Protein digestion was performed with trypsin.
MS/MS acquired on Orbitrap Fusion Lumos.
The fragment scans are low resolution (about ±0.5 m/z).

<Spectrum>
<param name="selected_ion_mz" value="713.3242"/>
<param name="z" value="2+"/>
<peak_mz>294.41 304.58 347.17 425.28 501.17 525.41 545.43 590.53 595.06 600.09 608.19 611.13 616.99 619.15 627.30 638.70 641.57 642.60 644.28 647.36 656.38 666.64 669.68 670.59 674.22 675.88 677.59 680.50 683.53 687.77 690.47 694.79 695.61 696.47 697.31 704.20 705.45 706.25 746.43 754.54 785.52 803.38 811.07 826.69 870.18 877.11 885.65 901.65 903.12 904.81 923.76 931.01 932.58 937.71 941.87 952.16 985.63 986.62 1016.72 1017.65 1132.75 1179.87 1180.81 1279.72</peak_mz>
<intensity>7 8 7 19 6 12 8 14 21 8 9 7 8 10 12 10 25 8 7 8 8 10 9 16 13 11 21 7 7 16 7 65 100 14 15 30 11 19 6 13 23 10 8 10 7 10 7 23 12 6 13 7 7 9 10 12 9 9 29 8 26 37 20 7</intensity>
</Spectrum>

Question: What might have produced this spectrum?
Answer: DMYDFLEAFFK
How sure: very high

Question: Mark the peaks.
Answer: 294.41 -> y2 | 641.57 -> y5 | 754.54 -> y6 | 901.65 -> y7 | 1016.72 -> y8 | 1179.87 -> y9 | 590.53 -> y9++ | 525.41 -> b4 | 785.52 -> b6 | 985.63 -> b8 | 1132.75 -> b9 | 1279.72 -> b10 | 704.20 -> parent-H2O++ | 642.60 -> y5 isotope | 1017.65 -> y8 isotope | 1180.81 -> y9 isotope